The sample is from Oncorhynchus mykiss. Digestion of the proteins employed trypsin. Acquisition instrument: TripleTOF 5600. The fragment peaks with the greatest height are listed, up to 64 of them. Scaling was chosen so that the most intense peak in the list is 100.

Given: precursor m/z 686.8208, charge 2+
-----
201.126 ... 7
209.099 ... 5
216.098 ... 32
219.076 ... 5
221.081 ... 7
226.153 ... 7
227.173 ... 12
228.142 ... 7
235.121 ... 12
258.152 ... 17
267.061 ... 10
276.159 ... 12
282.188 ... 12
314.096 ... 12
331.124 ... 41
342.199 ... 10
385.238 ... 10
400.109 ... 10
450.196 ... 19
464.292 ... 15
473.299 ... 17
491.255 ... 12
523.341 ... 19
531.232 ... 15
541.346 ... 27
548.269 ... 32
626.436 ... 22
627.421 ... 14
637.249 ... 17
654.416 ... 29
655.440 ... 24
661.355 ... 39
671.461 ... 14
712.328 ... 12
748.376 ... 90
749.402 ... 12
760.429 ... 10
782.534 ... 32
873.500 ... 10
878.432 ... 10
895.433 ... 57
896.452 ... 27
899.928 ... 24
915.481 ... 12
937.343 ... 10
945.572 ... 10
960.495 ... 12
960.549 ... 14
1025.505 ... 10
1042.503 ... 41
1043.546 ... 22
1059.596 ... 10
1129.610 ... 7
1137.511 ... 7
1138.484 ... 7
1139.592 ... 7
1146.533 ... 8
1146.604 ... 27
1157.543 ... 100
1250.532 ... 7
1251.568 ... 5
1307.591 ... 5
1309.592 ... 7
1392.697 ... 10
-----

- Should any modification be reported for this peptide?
  None to report.

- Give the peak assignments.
  548.27: y4
661.36: y5
748.38: y6
895.43: y7
1042.50: y8
1157.54: y9
216.10: b2
331.12: b3
531.23: y4-17
878.43: y7-17
1025.51: y8-17
314.10: b3-17

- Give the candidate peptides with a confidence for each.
  1. SQDFFSLMNQR (prob. 0.99)